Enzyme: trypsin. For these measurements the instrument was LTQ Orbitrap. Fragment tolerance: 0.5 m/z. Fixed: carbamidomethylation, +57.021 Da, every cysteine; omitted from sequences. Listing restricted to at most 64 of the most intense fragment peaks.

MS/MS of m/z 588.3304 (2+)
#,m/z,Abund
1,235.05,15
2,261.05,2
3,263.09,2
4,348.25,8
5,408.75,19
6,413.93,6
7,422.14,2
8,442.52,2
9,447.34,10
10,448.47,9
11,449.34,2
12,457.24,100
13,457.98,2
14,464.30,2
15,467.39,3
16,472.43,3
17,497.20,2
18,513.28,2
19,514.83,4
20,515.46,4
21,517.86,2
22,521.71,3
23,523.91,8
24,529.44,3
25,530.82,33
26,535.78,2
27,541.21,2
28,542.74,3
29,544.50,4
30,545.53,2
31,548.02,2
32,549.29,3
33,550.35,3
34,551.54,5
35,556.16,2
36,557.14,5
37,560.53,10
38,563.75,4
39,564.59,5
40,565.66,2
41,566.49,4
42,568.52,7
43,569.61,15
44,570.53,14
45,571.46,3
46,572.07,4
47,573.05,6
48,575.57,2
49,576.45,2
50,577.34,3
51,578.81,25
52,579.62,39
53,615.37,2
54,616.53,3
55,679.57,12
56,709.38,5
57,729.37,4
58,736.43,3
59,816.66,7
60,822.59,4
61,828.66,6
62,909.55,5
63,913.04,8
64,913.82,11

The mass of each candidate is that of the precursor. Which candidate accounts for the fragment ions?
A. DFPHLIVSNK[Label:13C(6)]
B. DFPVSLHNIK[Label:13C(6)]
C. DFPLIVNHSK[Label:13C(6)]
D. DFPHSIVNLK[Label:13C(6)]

Answer A: DFPHLIVSNK[Label:13C(6)]. Looking at matched b and y ions, we get 11 for A, 6 for B, 6 for C and 8 for D.

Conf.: very likely, 95%
Close rivals: DFPHLVISNK[Label:13C(6)] (long shot, 5%)
Ion assignments (best match): 235.05 [a2]; 263.09 [b2]; 408.75 [y7++]; 457.24 [y8++]; 497.20 [b4]; 530.82 [y9++]; 566.49 [y5]; 579.62 [precursor-H2O++]; 679.57 [y6]; 816.66 [y7]; 822.59 [b7]; 909.55 [b8]; 913.82 [y8]